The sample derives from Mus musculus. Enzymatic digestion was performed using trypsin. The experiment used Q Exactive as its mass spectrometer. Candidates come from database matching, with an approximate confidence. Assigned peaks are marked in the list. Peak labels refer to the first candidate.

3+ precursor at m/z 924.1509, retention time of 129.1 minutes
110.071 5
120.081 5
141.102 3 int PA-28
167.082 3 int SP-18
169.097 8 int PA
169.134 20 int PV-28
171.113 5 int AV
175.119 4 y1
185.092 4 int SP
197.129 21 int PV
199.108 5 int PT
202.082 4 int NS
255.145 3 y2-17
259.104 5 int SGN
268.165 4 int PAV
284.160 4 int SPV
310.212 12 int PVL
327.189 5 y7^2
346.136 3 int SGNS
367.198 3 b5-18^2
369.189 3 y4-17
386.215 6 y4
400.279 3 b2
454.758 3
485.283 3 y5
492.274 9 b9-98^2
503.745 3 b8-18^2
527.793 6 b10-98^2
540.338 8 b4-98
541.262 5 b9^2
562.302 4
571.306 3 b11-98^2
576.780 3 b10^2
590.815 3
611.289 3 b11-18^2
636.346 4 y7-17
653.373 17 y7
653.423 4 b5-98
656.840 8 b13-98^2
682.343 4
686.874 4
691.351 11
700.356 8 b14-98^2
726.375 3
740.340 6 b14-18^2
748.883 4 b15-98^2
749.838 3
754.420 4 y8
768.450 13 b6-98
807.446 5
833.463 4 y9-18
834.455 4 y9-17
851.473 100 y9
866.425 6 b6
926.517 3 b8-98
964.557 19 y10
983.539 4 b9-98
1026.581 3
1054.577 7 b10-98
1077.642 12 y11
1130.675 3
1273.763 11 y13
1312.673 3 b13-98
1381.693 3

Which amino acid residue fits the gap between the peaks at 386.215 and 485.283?
Observed 99.068, residue mass 99.068, matched to valine (V).

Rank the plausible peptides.
[iTRAQ4plex]-VRAS[Phospho]LDSAGASGNSPVLLPTPAVGGPR 99%

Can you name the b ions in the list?
b2, b6, b9 and b10.

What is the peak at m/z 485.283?
You are looking at y5 at m/z 485.283, which corresponds to the last 5 residues (VGGPR), charge 1+.

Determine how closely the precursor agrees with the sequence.
Compared with the calculated m/z (924.1505), the error amounts to +0.4 ppm.